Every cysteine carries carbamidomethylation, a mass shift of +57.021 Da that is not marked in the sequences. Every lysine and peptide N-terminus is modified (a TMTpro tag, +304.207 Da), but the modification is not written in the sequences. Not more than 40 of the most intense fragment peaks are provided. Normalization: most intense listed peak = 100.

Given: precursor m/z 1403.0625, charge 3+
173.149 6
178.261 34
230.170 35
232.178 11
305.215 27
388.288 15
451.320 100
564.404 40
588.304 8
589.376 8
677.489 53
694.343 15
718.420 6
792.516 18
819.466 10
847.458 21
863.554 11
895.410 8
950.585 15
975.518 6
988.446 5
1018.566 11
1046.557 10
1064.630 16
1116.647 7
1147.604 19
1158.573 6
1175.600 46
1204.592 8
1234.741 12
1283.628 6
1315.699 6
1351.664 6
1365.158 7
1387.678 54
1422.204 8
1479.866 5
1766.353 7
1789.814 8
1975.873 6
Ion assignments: 305.215 intact tag | 451.320 y1 | 564.404 y2 | 588.304 b7++ | 589.376 b2 | 677.489 y3 | 694.343 b9++ | 718.420 b3 | 792.516 y4 | 819.466 a4 | 847.458 b4 | 863.554 y5 | 895.410 b13++ | 950.585 y6 | 975.518 b5 | 988.446 b15++ | 1018.566 a6 | 1046.557 b6 | 1064.630 y7 | 1116.647 y15++ | 1147.604 a7 | 1158.573 b7-NH3 | 1175.600 b7 | 1204.592 b16++ | 1234.741 y9 | 1283.628 b18++ | 1365.158 b19++ | 1387.678 b9 | 1789.814 b13 | 1975.873 b15
Peptide matches:
* QREEQAEPDGTEDADKSAYLMGLNSADLLK - high, 99%
Modified residues: only the fixed ones; Formula: C161[13C]21H295N41[15N]6O63S; Matched intensity: 81%; Bonds covered: 20 of 29; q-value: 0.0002; Source protein: Myosin-6 (Myh6, Q02566); Taxon: Mus musculus; Measured neutral mass: 4206.166 Da; Order taken from the database: Q1-R2, P8-D9, G10-D13, A14-D15, S17-A18, L20-M21, G22-L23

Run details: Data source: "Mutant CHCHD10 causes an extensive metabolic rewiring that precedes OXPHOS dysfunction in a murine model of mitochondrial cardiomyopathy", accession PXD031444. Species sampled: Mus musculus. The sample: material: heart. The proteins had been digested by trypsin. The instrument was Orbitrap Fusion Lumos, and the fragmentation method was HCD.